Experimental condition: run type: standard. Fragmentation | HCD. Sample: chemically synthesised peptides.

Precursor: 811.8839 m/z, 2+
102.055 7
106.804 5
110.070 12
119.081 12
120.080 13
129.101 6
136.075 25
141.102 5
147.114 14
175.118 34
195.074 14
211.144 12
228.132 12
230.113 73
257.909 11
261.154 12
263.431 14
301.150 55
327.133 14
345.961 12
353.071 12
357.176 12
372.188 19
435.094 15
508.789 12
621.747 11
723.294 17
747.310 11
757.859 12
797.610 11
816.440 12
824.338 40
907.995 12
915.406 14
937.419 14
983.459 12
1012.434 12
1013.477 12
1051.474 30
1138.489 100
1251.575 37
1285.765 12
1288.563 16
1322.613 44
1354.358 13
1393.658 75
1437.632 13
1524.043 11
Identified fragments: 175.118 (y1 +R) | 723.294 (y5) | 824.338 (y6 +T) | 937.419 (y7 +L) | 1051.474 (y8 +N) | 1138.489 (y9 +S) | 1251.575 (y10 +L) | 1322.613 (y11 +A) | 1393.658 (y12 +A) | 230.113 (b2 +TQ) | 301.150 (b3 +A) | 372.188 (b4 +A) | 228.132 (int NL)
Putative IDs:
* TQAALSNLTC[Carbamidomethyl]C[Carbamidomethyl]IDR (99%)
Mods: carbamidomethylation on C10 and carbamidomethylation on C11 | Formula: C64H111N21O24S2 | Theoretical neutral mass: 1621.7552 Da | Matched intensity: 56% | Neutral mass: 1621.753 Da | Order taken from the database: T1-Q2, C10-D13